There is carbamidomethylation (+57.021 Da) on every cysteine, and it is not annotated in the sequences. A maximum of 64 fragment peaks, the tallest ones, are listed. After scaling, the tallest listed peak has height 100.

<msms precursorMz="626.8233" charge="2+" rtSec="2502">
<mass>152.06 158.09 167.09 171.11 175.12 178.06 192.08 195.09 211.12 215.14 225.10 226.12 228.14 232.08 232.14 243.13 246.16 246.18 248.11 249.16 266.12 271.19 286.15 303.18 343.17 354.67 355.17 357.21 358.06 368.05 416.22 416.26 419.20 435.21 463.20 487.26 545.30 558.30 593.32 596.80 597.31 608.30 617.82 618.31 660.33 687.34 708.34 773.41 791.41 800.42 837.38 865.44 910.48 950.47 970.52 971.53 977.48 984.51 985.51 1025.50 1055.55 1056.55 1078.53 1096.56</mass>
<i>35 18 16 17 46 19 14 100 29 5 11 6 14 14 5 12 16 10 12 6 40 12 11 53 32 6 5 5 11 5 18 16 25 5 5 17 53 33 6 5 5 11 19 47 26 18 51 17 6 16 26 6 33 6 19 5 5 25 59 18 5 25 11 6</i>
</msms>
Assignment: ARDHLDELAGR
Certainty: confident, 99%
Monoisotopic mass: 1251.6320 Da
Mass error: +0.0 ppm
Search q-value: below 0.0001
From protein: 2`,3`-cyclic-nucleotide 2`-phosphodiesterase, putative (SPO3542, Q5LMM1)
Position in protein: 594-604
Peak annotations: 175.12 = y1, 232.14 = y2, 303.18 = y3, 416.26 = y4, 545.30 = y5, 660.33 = y6, 773.41 = y7, 910.48 = y8, 1025.50 = y9, 228.14 = b2, 343.17 = b3, 593.32 = b5, 708.34 = b6, 354.67 = b6^2, 837.38 = b7, 419.20 = b7^2, 950.47 = b8, 1078.53 = b10, 158.09 = y1-17, 286.15 = y3-17, 211.12 = b2-17, 463.20 = b4-17, 617.82 = parent-18^2, 618.31 = parent-17^2, 215.14 = int(EL-28), 243.13 = int(EL)

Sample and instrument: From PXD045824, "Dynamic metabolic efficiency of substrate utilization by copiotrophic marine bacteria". Organisms in this study: Alteromonas macleodii and Ruegeria pomeroyi DSS-3. The sample: strain: DSS-3; material: cells; medium: glucose + acetate. Proteolysis: trypsin. The mass spectrometer was Orbitrap Fusion.